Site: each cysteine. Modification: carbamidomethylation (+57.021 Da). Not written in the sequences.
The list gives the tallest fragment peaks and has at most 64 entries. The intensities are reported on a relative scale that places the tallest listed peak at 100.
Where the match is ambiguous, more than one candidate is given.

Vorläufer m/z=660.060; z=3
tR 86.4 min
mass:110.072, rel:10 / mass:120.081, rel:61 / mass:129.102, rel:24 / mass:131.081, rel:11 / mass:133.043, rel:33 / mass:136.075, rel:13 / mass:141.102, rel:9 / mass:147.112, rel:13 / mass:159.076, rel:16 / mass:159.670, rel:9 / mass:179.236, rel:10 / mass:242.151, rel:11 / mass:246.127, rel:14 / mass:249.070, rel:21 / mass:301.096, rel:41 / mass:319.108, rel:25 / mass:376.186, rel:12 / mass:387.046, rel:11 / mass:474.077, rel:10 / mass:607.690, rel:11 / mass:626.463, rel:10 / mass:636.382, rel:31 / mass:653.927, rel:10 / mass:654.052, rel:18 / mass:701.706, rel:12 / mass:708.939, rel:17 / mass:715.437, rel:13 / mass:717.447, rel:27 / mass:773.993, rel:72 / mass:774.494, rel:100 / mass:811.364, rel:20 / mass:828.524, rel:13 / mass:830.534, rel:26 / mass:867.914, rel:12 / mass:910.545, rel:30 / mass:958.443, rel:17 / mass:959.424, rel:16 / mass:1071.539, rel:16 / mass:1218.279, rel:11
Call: ASCILQLVKHIQKLQAK
Assignment confidence: 90%
Close rivals: none in contention
Modifications: only the fixed ones | Chemical formula: C88H156N26O23S | Calculated monoisotopic mass: 1977.1557 Da | Matched intensity: 62% | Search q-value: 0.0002 | Protein: AP-3 complex subunit delta-1 (AP3D1, O14617) | Protein positions: 572-588 | Neutral mass: 1977.158 Da | Order not shown by the fragments: Q6-H10, Q12-A16
Ions assigned: {"147.112": "y1", "715.437": "y6", "828.524": "y7", "717.447": "y12 2+", "773.993": "y13 2+", "830.534": "y14 2+", "910.545": "y15 2+", "636.382": "y16 3+", "159.076": "b2", "319.108": "b3", "129.102": "y1-H2O", "708.939": "y12-NH3 2+", "301.096": "b3-H2O", "131.081": "a2", "654.052": "parent-H2O 3+", "110.072": "H immonium", "133.043": "C(cam) immonium", "774.494": "y13 2+ M+1"}

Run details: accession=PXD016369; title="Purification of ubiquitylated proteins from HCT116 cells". Origin (species): Homo sapiens. Digestion of the proteins employed trypsin. Measurements were performed with Q Exactive as the instrument.